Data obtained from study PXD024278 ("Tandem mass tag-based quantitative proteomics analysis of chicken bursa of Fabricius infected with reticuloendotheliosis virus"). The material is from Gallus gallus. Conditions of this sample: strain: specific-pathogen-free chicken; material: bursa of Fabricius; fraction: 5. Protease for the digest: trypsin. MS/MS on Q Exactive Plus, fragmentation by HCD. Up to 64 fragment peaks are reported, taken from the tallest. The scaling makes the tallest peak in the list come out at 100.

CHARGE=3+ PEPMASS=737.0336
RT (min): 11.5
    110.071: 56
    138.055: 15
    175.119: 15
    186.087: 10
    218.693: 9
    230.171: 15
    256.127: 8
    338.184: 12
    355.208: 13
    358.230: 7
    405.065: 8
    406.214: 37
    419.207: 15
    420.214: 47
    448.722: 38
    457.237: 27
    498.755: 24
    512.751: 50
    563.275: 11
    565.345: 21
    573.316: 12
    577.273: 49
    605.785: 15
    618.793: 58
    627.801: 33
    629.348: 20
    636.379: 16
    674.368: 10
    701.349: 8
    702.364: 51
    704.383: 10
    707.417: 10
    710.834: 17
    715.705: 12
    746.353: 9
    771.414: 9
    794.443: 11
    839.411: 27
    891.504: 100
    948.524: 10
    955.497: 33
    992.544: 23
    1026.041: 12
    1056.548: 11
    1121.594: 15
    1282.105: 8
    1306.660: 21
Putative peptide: [+229.1629]-QSQEHGQETPSAAPIPM[+15.9949]R (very strong)
Mods: a TMT 6/10/11-plex tag on the N-terminus and oxidation on M17 | Explained intensity: 76% | Species: Gallus gallus | Observed mass: 2208.079 Da
Fragment matches: 110.071: immonium H, 175.119: y1, 186.087: internal GQ, 230.171: cleaved tag, 256.127: internal PSA, 355.208: y3-CH4SO, 358.230: b1, 419.207: y3, 420.214: b5++, 448.722: b6++, 512.751: b7++, 565.345: y5-CH4SO, 573.316: b3, 577.273: b8++, 618.793: b9-H2O++, 627.801: b9++, 629.348: y5, 636.379: y6-CH4SO, 674.368: a4, 702.364: b4, 707.417: y7-CH4SO, 710.834: b11-H2O++, 746.353: b12-H2O++, 771.414: y7, 839.411: b5, 891.504: y9-CH4SO, 955.497: y9, 992.544: y10-CH4SO, 1056.548: y10, 1121.594: y11-CH4SO